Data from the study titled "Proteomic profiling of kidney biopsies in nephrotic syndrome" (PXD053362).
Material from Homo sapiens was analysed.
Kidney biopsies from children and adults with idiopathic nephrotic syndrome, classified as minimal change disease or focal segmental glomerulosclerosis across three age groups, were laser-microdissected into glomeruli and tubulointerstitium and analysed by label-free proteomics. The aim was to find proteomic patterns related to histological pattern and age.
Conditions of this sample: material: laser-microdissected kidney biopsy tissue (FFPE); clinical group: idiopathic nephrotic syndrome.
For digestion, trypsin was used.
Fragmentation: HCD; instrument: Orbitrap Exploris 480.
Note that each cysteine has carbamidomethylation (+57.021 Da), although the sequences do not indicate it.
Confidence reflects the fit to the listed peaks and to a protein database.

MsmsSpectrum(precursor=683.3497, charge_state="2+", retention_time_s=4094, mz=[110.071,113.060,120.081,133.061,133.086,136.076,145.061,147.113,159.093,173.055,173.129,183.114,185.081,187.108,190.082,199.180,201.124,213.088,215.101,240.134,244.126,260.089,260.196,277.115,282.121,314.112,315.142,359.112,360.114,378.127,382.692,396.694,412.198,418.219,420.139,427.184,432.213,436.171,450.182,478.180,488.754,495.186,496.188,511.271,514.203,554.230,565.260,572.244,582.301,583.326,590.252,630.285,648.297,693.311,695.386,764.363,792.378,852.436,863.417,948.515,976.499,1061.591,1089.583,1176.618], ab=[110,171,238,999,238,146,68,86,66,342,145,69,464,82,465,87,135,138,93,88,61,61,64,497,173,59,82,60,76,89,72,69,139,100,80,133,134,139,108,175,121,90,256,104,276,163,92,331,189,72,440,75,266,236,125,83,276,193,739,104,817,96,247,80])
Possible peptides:
1. GSHPWQVALLSGN (high, 99%)
Formula: C61H92N18O18
Calculated monoisotopic mass: 1364.6837 Da
Error: +0.8 ppm
Intensity explained: 55%
Bonds covered: 10 of 12
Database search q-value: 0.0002
From protein: Kallikrein-7 (KLK7, P49862)
Protein positions: 39-51
Protein's organism: Homo sapiens
Termini: one end was not made by the enzyme
Order not shown by the fragments: G1-S2, P4-W5
Annotated peaks:
m/z 133.061: y1
m/z 190.082: y2
m/z 277.115: y3
m/z 145.061: b2
m/z 282.121: b3
m/z 565.260: b5
m/z 693.311: b6
m/z 792.378: b7
m/z 396.694: b7^2
m/z 863.417: b8
m/z 432.213: b8^2
m/z 976.499: b9
m/z 488.754: b9^2
m/z 1089.583: b10
m/z 1176.618: b11
m/z 173.055: y2-NH3
m/z 260.089: y3-NH3
m/z 1061.591: a10
m/z 173.129: internal LS-CO
m/z 183.114: internal LS-H2O
m/z 201.124: internal LS
m/z 412.198: internal PWQ
m/z 511.271: internal PWQV
m/z 582.301: internal PWQVA
m/z 695.386: internal PWQVAL
m/z 110.071: imm(H)
m/z 159.093: imm(W)